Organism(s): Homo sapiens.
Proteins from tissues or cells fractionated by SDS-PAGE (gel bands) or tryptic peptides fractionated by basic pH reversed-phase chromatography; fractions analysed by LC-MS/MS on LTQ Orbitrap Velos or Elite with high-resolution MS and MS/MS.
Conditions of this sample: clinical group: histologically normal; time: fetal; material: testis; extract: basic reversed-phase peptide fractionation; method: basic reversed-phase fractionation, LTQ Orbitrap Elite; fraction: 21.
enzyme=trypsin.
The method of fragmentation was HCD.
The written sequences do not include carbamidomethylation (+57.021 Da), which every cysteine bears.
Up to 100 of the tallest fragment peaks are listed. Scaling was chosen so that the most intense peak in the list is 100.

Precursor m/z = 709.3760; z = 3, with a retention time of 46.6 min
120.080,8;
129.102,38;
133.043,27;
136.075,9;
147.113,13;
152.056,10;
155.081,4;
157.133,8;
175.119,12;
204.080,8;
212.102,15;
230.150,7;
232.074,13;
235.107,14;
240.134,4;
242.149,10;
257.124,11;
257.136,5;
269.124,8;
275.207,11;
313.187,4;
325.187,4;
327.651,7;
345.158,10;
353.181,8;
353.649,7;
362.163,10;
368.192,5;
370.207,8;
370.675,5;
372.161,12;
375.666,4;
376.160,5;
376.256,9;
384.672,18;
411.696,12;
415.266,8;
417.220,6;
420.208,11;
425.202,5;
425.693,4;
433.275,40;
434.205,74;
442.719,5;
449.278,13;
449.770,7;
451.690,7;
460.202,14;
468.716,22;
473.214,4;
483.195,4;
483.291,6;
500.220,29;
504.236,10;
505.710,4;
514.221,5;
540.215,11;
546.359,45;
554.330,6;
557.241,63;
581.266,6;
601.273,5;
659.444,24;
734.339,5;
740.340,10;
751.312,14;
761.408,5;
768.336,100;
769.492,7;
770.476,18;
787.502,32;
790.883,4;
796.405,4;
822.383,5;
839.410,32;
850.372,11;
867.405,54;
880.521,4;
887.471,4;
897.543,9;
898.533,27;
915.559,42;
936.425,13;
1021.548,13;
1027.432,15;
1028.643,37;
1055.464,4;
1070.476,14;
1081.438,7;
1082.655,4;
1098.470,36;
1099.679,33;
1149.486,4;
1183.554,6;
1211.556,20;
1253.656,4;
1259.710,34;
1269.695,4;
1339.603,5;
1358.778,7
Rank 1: (+43.01)-GRDQGPNVCALQQILGTKK (confidence 0.99)
Modified residues: carbamylation on the N-terminus; Formula: C88H152N30O29S; Error: -0.0 ppm; Share of listed intensity explained: 82%; Cleavages seen: 17 of 18
Interpreted peaks: y1-H2O (129.102), imm C(cam) (133.043), y1 (147.113), int(GP) (155.081), int(CA-CO) (204.080), int(PN) (212.102), int(TK) (230.150), int(CA) (232.074), int(LQ) (242.149), int(QQ) (257.124), b2 (257.136), int(GPN) (269.124), y2 (275.207), int(ALQ) (313.187), b6^2 (327.651), int(CAL) (345.158), int(GPNV) (368.192), int(LQQ) (370.207), b3 (372.161), b7-H2O^2 (375.666), b7-NH3^2 (376.160), y3 (376.256), b7^2 (384.672), y4-H2O (415.266), b8-H2O^2 (425.202), b8-NH3^2 (425.693), y4 (433.275), b8^2 (434.205), y8-H2O^2 (449.278), y8-NH3^2 (449.770), int(CALQ) (473.214), b4-NH3 (483.195), int(LQQI) (483.291), b4 (500.220), b9-NH3^2 (505.710), b9^2 (514.221), b5-NH3 (540.215), y5 (546.359), b5 (557.241), y6 (659.444), b13^2 (734.339), a7 (740.340), b7-NH3 (751.312), b7 (768.336), y7-H2O (769.492), y7-NH3 (770.476), y7 (787.502), b14^2 (790.883), a8 (839.410), b8-NH3 (850.372), b8 (867.405), y8-H2O (897.543), y8-NH3 (898.533), y8 (915.559), b9 (1027.432), y9 (1028.643), a10 (1070.476), b10-NH3 (1081.438), y10-NH3 (1082.655), b10 (1098.470), y10 (1099.679), a11 (1183.554), b11 (1211.556), y11 (1259.710), b12 (1339.603), y12 (1358.778)